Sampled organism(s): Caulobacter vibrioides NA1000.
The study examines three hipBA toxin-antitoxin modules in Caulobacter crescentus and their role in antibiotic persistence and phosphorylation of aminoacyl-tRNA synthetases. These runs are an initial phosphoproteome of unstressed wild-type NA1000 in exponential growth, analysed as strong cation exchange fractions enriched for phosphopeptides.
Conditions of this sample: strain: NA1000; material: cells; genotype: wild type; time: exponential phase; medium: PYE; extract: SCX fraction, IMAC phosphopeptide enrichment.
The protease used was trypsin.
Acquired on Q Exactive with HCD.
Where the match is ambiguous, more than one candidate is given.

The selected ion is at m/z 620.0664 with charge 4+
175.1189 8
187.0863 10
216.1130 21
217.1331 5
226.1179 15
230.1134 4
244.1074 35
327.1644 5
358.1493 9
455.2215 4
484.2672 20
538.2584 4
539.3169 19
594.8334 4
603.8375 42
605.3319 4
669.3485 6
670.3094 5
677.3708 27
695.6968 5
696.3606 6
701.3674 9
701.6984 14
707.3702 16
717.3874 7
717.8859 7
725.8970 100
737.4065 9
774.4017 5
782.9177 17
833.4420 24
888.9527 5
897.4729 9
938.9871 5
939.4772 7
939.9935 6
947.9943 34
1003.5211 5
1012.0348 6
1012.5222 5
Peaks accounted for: 175.1189: y1+ | 216.1130: a2+ | 226.1179: internal PQ | 230.1134: internal QT | 244.1074: b2+ | 327.1644: internal PQT | 358.1493: b3+ | 455.2215: internal PQTQ | 484.2672: y12+++ | 539.3169: y9++ | 594.8334: y10-H2O++ | 603.8375: y10++ | 670.3094: internal PQTQTN | 677.3708: y11++ | 707.3702: y18+++ | 717.3874: y12-NH3++ | 717.8859: y12-NH3++ isotope | 725.8970: y12++ | 737.4065: y6+ | 774.4017: y13-NH3++ | 782.9177: y13++ | 833.4420: y14++ | 888.9527: y15-NH3++ | 897.4729: y15++ | 938.9871: y16-H2O++ | 939.4772: y16-NH3++ | 947.9943: y16++
Interpretation: GWNPQTQTNPFEALRPSQHLR
Assignment confidence: secure
Close rivals: -
Modifications: none; Chemical formula: C109H165N35O32; Calculated monoisotopic mass: 2476.2360 Da; Error: +0.2 ppm; Bond coverage: 12 of 20; From protein: Metallo-beta-lactamase protein (CCNA_00854, A0A0H3C7Z2); Residues: 296-316